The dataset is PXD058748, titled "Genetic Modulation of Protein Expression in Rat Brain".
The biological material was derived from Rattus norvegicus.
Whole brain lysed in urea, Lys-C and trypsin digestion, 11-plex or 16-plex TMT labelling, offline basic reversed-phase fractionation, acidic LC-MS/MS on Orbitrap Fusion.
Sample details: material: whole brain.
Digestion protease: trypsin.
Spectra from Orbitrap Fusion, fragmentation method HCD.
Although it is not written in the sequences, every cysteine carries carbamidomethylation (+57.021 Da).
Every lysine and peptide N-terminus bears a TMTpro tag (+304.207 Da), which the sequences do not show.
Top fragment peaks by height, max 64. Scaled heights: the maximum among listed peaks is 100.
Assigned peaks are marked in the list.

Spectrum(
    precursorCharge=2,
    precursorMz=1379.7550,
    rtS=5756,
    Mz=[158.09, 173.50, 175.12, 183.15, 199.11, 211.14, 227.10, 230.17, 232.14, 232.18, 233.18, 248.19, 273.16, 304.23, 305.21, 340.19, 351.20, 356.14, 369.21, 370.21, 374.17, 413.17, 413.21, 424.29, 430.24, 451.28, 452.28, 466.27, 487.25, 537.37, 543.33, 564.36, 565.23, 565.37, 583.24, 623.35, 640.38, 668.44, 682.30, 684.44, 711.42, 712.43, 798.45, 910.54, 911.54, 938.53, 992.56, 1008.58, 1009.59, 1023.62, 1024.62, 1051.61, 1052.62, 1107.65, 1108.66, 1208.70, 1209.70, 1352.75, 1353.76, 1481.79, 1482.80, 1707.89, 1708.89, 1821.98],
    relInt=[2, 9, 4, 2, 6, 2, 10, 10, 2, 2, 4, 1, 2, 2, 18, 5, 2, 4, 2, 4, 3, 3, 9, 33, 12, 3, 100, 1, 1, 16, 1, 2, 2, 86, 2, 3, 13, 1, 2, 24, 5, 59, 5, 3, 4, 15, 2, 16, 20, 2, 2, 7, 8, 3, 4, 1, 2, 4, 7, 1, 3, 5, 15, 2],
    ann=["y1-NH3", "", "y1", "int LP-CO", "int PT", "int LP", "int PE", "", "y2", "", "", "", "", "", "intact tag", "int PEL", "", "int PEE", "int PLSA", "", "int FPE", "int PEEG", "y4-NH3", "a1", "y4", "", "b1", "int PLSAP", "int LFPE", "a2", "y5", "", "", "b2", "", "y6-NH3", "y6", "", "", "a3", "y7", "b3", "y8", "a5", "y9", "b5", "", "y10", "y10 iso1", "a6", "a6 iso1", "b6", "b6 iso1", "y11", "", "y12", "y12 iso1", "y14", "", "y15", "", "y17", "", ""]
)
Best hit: FLFPELPEEGSTVPLSAPLPTGR (near certain)
Mods: only the fixed ones; Chemical formula: C122[13C]7H201N27[15N]2O37; Precursor error: +1.5 ppm; Share of listed intensity explained: 86%; Bonds covered: 18 of 22; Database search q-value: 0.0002; Species: Rattus norvegicus